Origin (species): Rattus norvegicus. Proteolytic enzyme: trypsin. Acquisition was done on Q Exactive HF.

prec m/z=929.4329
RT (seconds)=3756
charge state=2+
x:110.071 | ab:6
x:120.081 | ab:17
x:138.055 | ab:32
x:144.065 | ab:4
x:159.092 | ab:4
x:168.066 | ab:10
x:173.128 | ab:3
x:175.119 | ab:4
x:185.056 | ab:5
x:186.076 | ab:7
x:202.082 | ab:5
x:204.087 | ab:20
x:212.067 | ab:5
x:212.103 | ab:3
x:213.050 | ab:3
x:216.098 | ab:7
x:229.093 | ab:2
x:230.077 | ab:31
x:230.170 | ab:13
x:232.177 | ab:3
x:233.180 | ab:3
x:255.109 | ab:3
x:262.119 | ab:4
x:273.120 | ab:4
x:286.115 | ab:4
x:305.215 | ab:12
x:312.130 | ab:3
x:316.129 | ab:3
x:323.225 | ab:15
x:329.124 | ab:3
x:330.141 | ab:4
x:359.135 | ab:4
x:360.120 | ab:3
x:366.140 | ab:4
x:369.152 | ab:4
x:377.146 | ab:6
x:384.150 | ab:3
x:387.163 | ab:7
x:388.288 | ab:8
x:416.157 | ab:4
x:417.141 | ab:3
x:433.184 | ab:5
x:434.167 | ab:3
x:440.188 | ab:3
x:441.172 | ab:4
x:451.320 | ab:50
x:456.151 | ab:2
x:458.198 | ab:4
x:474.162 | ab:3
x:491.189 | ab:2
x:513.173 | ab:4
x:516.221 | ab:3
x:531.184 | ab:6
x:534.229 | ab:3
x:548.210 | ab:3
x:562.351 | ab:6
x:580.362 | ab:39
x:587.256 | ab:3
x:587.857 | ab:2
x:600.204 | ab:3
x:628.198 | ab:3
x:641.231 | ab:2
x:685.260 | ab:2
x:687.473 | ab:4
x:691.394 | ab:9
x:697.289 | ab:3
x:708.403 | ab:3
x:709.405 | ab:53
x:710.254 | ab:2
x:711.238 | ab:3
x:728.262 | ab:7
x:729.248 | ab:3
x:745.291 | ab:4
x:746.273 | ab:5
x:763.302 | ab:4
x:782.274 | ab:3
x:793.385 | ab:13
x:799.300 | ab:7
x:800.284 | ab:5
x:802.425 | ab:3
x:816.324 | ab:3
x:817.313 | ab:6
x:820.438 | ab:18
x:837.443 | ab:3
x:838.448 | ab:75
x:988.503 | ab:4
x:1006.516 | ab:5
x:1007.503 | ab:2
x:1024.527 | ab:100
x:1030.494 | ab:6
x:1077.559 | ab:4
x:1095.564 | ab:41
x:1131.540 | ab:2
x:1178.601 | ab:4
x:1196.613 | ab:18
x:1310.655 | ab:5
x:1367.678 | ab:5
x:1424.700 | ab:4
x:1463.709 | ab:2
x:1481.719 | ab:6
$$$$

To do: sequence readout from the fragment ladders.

The precursor at m/z 929.4329, charge 2+, has a neutral mass of 1856.851 Da.

The y-ion series, read from the C-terminus, with a start of 19.018 (water plus a proton):
y1 451.320: +432.302 = K(+304.21)
y2 580.362: +129.042 = E
y3 709.405: +129.043 = E
y4 838.448: +129.043 = E
y5 1024.527: +186.079 = W
y6 1095.564: +71.037 = A
y7 1196.613: +101.049 = T
y8 1310.655: +114.042 = N
y9 1367.678: +57.023 = G
y10 1424.700: +57.022 = G
y11 1481.719: +57.019 = G
Taking the last y ion from MH+ leaves 376.14 = residues not identified by this step

We read the b series from the N-terminus, starting from a proton (1.007):
b2 230.077: +229.070 = maybe D + N; order not shown
b3 377.146: +147.069 = F
b4 434.167: +57.021 = G
b5 491.189: +57.022 = G
b6 548.210: +57.021 = G
b8 763.302: +215.092 = maybe N + T, or Q + S; order not shown

Result: (229.070 Da)FGGGNTAWEEEK(tmtpro), incomplete where a mass is shown.

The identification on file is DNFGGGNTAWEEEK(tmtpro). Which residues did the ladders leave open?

The gap of 229.070 is DN, calculated 229.070.
Calculated mass 1856.850 Da; observed 1856.851 Da.

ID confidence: almost certain
Marked peaks:
451.320 y1
580.362 y2
709.405 y3
838.448 y4
1024.527 y5
1095.564 y6
1196.613 y7
1310.655 y8
1367.678 y9
1424.700 y10
1481.719 y11
230.077 b2
377.146 b3
434.167 b4
491.189 b5
548.210 b6
763.302 b8
562.351 y2-H2O
691.394 y3-H2O
820.438 y4-H2O
1006.516 y5-H2O
1007.503 y5-NH3
1077.559 y6-H2O
1178.601 y7-H2O
1463.709 y11-H2O
212.067 b2-H2O
213.050 b2-NH3
359.135 b3-H2O
360.120 b3-NH3
416.157 b4-H2O
417.141 b4-NH3
474.162 b5-NH3
531.184 b6-NH3
745.291 b8-H2O
746.273 b8-NH3
816.324 b9-H2O
817.313 b9-NH3
202.082 a2
216.098 internal-NT
229.093 internal-GGN
255.109 internal-GNT-H2O
262.119 internal-NF
273.120 internal-GNT
286.115 internal-GGGN
316.129 internal-WE
330.141 internal-GGNT
120.081 Imm-F
159.092 Imm-W
305.215 intact tag